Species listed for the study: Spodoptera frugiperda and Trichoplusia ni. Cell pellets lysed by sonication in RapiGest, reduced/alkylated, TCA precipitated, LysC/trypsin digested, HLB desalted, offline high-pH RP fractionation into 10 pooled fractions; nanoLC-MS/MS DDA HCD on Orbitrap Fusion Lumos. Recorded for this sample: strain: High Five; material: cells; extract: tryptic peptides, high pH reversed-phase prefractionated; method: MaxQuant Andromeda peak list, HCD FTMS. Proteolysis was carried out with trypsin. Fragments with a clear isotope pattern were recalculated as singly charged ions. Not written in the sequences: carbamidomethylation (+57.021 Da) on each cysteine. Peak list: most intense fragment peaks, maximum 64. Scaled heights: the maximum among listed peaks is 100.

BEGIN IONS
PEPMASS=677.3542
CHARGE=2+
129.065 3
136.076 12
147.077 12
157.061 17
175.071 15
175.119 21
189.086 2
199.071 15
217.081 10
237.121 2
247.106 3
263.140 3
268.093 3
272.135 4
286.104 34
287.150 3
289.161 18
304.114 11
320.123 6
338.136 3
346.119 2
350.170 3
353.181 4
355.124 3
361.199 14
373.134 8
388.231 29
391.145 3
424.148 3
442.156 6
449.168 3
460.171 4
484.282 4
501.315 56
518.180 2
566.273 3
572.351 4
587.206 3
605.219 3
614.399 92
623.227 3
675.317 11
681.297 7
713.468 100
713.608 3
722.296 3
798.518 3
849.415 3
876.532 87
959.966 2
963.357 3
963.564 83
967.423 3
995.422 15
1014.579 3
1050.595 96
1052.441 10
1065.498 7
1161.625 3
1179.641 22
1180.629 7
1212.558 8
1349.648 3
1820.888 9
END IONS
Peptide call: SSESSYVILVNR
Confidence: 99%
Modifications: none | Elemental formula: C58H96N16O21 | Monoisotopic mass: 1352.6936 Da | Mass error: +0.2 ppm | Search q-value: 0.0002 | Protein: Endoribonuclease Dicer (LOC113498214, A0A7E5W011) | Protein's organism: Trichoplusia ni
Peak annotations: [(175.119, "y1 +R"), (289.161, "y2 +N"), (388.231, "y3 +V"), (501.315, "y4 +L"), (614.399, "y5 +I"), (713.468, "y6 +V"), (876.532, "y7 +Y"), (963.564, "y8 +S"), (1050.595, "y9 +S"), (1179.641, "y10 +E"), (175.071, "b2 +SS"), (304.114, "b3 +E"), (391.145, "b4 +S"), (272.135, "y2-NH3"), (1161.625, "y10-H2O"), (157.061, "b2-H2O"), (286.104, "b3-H2O"), (373.134, "b4-H2O"), (460.171, "b5-H2O"), (623.227, "b6-H2O"), (722.296, "b7-H2O"), (147.077, "a2"), (189.086, "int SE-CO"), (199.071, "int SE-H2O"), (217.081, "int SE"), (263.140, "int YV"), (320.123, "int SSY-H2O"), (338.136, "int SSY"), (350.170, "int SYV"), (136.076, "Y immonium")]